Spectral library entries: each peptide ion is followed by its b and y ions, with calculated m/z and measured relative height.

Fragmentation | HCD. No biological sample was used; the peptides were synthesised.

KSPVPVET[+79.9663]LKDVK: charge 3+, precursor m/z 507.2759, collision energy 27
147.11 24% (y1)
157.10 4% (b3^2)
216.13 20% (b2)
246.18 100% (y2)
255.16 5% (b5^2)
301.70 7% (y5^2)
361.21 5% (y3)
412.26 24% (b4)
489.30 7% (y4)
509.31 3% (b5)
554.79 77% (y9^2)
608.38 4% (b6)
637.82 78% (b11^2)
652.85 36% (y11^2)
687.36 5% (b12^2)
696.36 30% (y12^2)
737.42 3% (b7)
912.44 6% (y7)
1108.56 31% (y9)

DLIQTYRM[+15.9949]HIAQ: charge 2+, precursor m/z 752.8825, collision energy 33
147.08 45% (y1)
218.11 36% (y2)
229.12 100% (b2)
331.20 7% (y3)
342.20 32% (b3)
445.74 3% (b7^2)
468.26 7% (y4)
470.26 4% (b4)
518.26 3% (y8^2)
519.26 3% (b8^2)
571.31 4% (b5)
582.28 7% (y9^2)
587.79 64% (b9^2)
615.29 1% (y5)
638.83 8% (y10^2)
644.33 21% (b10^2)
679.85 17% (b11^2)
695.37 3% (y11^2)
771.39 4% (y6)
890.47 9% (b7)
934.46 7% (y7)
1035.50 12% (y8)
1037.51 14% (b8)
1163.56 12% (y9)
1174.57 20% (b9)
1276.65 3% (y10)

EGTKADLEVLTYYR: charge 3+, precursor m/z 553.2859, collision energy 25
301.64 8% (b6^2)
338.18 10% (y2)
358.19 15% (y5^2)
422.71 4% (b8^2)
472.24 4% (b9^2)
501.25 37% (y3)
579.31 3% (b11^2)
602.29 100% (y4)
715.36 63% (b7)
814.45 14% (y6)
844.40 49% (b8)
943.47 44% (b9)
1056.56 4% (b10)

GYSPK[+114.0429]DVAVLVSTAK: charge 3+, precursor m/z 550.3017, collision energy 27
147.11 6% (y1)
218.15 4% (y2)
221.09 27% (b2)
308.12 18% (b3)
309.69 7% (y6^2)
319.20 6% (y3)
359.23 7% (y7^2)
394.75 2% (y8^2)
406.23 32% (y4)
431.21 4% (b7^2)
466.73 7% (b8^2)
505.30 74% (y5)
516.26 5% (b9^2)
618.38 100% (y6)
622.86 6% (y11^2)
647.31 3% (b5)
671.39 55% (y12^2)
714.91 56% (y13^2)
717.45 53% (y7)
762.34 8% (b6)
788.49 33% (y8)
796.44 2% (y14^2)
861.41 18% (b7)
887.56 2% (y9)
932.45 37% (b8)
1002.58 6% (y10)
1031.52 21% (b9)
1144.60 3% (b10)

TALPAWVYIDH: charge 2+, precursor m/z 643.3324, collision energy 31
156.08 21% (y1)
173.09 100% (b2)
271.10 25% (y2)
286.18 14% (b3)
383.23 2% (b4)
384.19 16% (y3)
416.70 2% (y6^2)
500.75 63% (y8^2)
547.25 41% (y4)
557.29 11% (y9^2)
646.32 26% (y5)
832.40 38% (y6)
903.44 25% (y7)
1000.49 70% (y8)
1113.57 4% (y9)

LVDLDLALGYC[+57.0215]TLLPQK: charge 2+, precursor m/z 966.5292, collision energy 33
147.11 3% (y1)
213.16 10% (b2)
275.17 5% (y2)
328.19 28% (b3)
372.22 100% (y3)
441.27 5% (b4)
485.31 21% (y4)
556.30 13% (b5)
598.39 3% (y5)
669.38 4% (b6)
699.44 3% (y6)
740.42 10% (b7)
853.50 3% (b8)
859.47 8% (y7)
1022.53 8% (y8)
1079.56 33% (y9)
1192.64 18% (y10)
1263.68 15% (y11)
1376.76 5% (y12)
1491.79 4% (y13)

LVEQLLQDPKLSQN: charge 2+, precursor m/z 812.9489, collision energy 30
133.06 7% (y1)
213.16 34% (b2)
261.12 7% (y2)
342.20 11% (b3)
348.15 6% (y3)
470.26 30% (b4)
583.34 27% (b5)
686.38 100% (y6)
696.43 9% (b6)
801.41 18% (y7)
929.47 23% (y8)
939.51 6% (b8)
1042.55 27% (y9)
1155.64 14% (y10)
1412.74 6% (y12)

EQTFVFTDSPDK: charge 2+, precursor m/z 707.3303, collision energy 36
147.11 16% (y1)
258.11 25% (b2)
262.14 19% (y2)
359.19 100% (y3)
446.22 77% (y4)
561.25 25% (y5)
662.30 41% (y6)
809.37 88% (y7)
908.44 45% (y8)
1055.50 19% (y9)
1156.55 19% (y10)